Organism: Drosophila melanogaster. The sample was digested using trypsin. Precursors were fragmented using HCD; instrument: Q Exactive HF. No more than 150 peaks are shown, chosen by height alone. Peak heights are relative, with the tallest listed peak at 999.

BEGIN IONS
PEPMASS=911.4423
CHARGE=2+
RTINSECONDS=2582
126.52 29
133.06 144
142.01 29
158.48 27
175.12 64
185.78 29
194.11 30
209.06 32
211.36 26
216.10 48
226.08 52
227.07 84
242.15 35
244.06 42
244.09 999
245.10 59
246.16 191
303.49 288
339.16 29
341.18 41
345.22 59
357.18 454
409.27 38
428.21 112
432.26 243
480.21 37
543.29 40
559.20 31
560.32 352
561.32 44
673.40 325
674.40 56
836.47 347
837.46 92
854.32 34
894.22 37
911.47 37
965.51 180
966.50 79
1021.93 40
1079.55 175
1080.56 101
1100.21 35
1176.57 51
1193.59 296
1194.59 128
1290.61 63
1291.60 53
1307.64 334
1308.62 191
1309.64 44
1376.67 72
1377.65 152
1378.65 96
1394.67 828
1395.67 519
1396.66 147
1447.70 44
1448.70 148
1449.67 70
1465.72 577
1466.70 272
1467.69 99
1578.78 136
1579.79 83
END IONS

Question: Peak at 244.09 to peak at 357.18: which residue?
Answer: Difference 113.09, in line with leucine or isoleucine (L/I) (residue mass 113.08).

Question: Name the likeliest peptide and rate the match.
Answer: DQLASNNNEYIQSVAR
ID confidence: very strong
Other candidates: none close

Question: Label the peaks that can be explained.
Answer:
| m/z | ion |
|---|---|
| 244.09 | b2 |
| 1394.67 | y12 |
| 1465.72 | y13 |
| 1395.67 | y12 M+1 |
| 357.18 | b3 |
| 560.32 | y5 |
| 836.47 | y7 |
| 1307.64 | y11 |
| 673.40 | y6 |
| 1193.59 | y10 |
| 432.26 | y4 |
| 246.16 | y2 |
| 965.51 | y8 |
| 1079.55 | y9 |
| 1377.65 | y12-NH3 |
| 1578.78 | y14 |
| 1194.59 | y10 M+1 |
| 428.21 | b4 |
| 1080.56 | y9 M+1 |
| 1378.65 | y12-NH3 M+1 |
| 227.07 | b2-NH3 |
| 1579.79 | y14 M+1 |
| 966.50 | y8 M+1 |
| 1376.67 | y12-H2O |
| 175.12 | y1 |
| 1290.61 | y11-NH3 |
| 345.22 | y3 |
| 245.10 | b2 M+1 |
| 674.40 | y6 M+1 |
| 226.08 | b2-H2O |
| 1176.57 | y10-NH3 |
| 216.10 | a2 |
| 1447.70 | y13-H2O |
| 561.32 | y5 M+1 |
| 543.29 | y5-NH3 |
| 339.16 | b3-H2O |

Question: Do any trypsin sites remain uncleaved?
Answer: None were missed.

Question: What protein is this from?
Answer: V-type proton ATPase subunit H (VhaSFD, Q9V3J1), residues 167 to 182.